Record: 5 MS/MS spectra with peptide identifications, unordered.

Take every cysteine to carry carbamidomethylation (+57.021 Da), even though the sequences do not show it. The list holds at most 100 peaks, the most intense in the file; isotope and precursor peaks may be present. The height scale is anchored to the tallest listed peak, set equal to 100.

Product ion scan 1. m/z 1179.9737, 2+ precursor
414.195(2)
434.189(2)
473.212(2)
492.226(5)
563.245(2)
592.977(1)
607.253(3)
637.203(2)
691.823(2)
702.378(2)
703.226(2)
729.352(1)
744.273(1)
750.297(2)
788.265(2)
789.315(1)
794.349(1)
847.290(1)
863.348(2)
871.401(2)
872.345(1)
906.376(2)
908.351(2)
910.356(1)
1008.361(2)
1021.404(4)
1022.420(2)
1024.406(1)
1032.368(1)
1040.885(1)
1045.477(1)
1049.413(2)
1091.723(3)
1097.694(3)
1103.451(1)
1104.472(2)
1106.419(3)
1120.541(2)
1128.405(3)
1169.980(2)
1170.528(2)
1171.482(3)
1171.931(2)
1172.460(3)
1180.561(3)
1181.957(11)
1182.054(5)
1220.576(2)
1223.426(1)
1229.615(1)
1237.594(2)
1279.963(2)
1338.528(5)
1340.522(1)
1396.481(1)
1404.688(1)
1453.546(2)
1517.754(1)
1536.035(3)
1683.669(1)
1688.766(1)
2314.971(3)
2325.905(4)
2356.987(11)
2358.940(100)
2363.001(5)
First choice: VYGNEDEVDMWNDGQDSEEK, probability 0.90
Modified residues: none | Calculated mass: 2357.9230 Da | Precursor mass error: +4.2 ppm
Annotation: 492.226 [y4] | 607.253 [y5] | 1453.546 [y12] | 563.245 [b5] | 906.376 [b8] | 1021.404 [b9] | 1338.528 [b11]

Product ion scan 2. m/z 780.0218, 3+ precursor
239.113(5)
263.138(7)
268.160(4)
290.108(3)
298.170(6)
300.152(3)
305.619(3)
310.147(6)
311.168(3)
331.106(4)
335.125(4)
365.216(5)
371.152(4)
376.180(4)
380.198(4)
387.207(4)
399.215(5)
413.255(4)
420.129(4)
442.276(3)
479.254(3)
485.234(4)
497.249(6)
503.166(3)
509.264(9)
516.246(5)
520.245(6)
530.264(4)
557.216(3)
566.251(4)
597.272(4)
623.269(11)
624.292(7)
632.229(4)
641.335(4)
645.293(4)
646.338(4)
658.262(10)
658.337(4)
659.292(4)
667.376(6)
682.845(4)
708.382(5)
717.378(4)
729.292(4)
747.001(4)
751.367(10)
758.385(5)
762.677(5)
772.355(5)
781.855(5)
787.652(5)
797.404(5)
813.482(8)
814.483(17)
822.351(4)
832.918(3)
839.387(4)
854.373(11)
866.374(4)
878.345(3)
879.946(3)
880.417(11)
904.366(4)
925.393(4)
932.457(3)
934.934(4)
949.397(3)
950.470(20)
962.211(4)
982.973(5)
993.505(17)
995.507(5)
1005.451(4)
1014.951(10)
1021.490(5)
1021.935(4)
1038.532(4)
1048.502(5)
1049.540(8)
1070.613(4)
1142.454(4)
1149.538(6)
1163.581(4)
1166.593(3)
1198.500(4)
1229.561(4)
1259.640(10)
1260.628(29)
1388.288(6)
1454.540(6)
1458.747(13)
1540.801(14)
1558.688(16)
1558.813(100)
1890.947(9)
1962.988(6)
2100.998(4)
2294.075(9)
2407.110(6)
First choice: THACMGLTAESWLEKDEFGR, probability 0.90
Modified residues: only the fixed ones | Calculated mass: 2337.0518 Da | Precursor mass error: -3.5 ppm
Annotation: 623.269 [y5] | 751.367 [y6] | 376.180 [y6²⁺] | 880.417 [y7] | 993.505 [y8] | 497.249 [y8²⁺] | 934.934 [y16²⁺] | 1014.951 [y17²⁺] | 239.113 [b2] | 310.147 [b3] | 854.373 [b8-H2O] | 925.393 [b9-H2O]

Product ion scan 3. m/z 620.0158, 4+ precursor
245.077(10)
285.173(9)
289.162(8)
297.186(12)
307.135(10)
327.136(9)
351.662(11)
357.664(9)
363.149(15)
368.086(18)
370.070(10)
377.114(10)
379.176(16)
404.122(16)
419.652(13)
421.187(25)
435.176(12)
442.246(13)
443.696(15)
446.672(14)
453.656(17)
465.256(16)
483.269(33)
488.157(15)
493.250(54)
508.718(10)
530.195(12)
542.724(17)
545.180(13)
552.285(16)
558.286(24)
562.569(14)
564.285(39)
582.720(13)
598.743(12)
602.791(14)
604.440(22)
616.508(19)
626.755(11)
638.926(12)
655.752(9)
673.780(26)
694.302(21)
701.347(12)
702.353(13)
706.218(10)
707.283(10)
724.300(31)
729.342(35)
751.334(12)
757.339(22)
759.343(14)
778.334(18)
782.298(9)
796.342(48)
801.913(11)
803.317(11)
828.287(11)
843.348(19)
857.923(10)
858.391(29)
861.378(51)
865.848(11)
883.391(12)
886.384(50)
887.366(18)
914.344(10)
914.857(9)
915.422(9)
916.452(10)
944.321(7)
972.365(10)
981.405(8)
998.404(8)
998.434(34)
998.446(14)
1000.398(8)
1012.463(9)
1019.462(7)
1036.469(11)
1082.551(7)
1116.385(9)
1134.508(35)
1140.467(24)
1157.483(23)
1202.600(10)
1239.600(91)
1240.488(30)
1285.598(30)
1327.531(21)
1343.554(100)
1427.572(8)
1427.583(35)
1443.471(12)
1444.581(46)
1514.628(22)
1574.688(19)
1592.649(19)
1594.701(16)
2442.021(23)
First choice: ARGPTCNEFTGQCHCHAGFGGR, probability 0.99
Modified residues: only the fixed ones | Calculated mass: 2476.0331 Da | Precursor mass error: +0.4 ppm
Annotation: 289.162 [y3] | 493.250 [y5] | 564.285 [y6] | 701.347 [y7] | 861.378 [y8] | 998.434 [y9] | 1343.554 [y12] | 1444.581 [y13] | 796.342 [y14²⁺] | 483.269 [b5] | 757.339 [b7] | 379.176 [b7²⁺] | 886.384 [b8] | 443.696 [b8²⁺] | 1134.508 [b10] | 981.405 [y9-NH3] | 1427.572 [y13-NH3] | 465.256 [b5-H2O] | 435.176 [b8-NH3²⁺] | 508.718 [b9-NH3²⁺] | 729.342 [a7] | 858.391 [a8] | 404.122 [internal CNE]

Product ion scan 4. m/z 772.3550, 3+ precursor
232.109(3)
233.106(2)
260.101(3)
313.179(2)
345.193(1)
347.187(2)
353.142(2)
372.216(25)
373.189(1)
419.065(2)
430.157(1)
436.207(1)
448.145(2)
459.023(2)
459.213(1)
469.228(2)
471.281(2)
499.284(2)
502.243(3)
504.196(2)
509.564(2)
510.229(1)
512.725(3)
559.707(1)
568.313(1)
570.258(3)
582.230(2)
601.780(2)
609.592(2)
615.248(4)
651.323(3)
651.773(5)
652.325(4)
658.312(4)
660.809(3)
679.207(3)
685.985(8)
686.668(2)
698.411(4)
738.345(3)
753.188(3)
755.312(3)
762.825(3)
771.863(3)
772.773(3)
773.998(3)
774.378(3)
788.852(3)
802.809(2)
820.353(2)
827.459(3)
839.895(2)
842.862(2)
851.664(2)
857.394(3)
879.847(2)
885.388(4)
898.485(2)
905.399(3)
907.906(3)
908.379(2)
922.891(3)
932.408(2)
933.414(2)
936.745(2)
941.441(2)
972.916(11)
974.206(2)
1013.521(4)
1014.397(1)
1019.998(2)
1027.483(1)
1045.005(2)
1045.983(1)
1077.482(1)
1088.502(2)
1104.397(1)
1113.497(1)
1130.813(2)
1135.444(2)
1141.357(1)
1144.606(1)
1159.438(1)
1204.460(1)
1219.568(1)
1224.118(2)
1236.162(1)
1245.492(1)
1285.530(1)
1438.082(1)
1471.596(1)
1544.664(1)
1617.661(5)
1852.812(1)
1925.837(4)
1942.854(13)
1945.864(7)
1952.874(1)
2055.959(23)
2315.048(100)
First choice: CVLQTHCDCKDAEGGLVPAGK, probability 0.99
Modified residues: only the fixed ones | Calculated mass: 2314.0504 Da | Precursor mass error: -3.1 ppm
Annotation: 372.216 [y4] | 471.281 [y5] | 698.411 [y8] | 827.459 [y9] | 898.485 [y10] | 1013.521 [y11] | 651.323 [y13²⁺] | 788.852 [y15²⁺] | 857.394 [y16²⁺] | 907.906 [y17²⁺] | 1942.854 [y18] | 2055.959 [y19] | 685.985 [y19³⁺] | 260.101 [b2] | 373.189 [b3] | 1014.397 [b8] | 651.773 [b10²⁺] | 1617.661 [b13] | 922.891 [b16²⁺] | 1285.530 [b10-NH3] | 1471.596 [b12-NH3] | 1925.837 [b17-H2O] | 232.109 [a2] | 345.193 [a3] | 2315.048 [precursor]

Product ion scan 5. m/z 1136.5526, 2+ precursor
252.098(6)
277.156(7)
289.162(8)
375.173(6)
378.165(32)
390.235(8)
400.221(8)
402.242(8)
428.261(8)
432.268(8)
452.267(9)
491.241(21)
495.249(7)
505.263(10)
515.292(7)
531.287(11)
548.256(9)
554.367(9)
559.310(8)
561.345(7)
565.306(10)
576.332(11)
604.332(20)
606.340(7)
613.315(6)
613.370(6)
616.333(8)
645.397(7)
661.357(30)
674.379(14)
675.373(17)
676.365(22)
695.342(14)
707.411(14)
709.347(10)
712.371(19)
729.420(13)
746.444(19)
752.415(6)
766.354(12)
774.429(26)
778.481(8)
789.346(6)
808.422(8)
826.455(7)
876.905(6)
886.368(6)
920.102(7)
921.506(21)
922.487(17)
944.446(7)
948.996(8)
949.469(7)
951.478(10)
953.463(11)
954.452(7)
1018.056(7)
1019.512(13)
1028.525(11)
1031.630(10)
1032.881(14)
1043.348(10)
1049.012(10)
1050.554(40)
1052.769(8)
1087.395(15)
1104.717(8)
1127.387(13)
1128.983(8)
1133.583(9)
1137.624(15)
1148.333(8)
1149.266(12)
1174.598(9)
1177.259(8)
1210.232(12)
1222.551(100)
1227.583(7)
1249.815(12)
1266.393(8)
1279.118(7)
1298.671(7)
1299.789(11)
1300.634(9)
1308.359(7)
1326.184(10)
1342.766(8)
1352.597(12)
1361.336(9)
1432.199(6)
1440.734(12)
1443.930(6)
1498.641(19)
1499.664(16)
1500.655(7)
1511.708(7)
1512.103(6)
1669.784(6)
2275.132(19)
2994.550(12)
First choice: VDYLLGLFEPGDMQYELNR, probability 0.99
Modified residues: none | Calculated mass: 2271.0882 Da | Precursor mass error: +1.1 ppm
Annotation: 289.162 [y2] | 402.242 [y3] | 531.287 [y4] | 953.463 [y7] | 1222.551 [y10] | 1498.641 [y12] | 378.165 [b3] | 491.241 [b4] | 604.332 [b5] | 661.357 [b6] | 774.429 [b7] | 921.506 [b8] | 1050.554 [b9] | 746.444 [a7] | 390.235 [internal YLL] | 505.263 [internal DYLL]

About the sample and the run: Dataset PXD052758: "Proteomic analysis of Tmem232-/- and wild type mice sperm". Species of origin: Mus musculus. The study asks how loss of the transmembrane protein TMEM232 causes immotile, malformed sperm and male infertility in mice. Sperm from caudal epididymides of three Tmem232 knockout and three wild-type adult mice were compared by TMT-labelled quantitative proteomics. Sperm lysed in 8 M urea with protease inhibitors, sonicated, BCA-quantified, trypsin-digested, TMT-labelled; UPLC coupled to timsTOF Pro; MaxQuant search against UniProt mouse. Digestion was done with trypsin. Which instrument? timsTOF Pro. Multiply charged fragments may be listed at their singly charged m/z, since the data were charge-deconvoluted.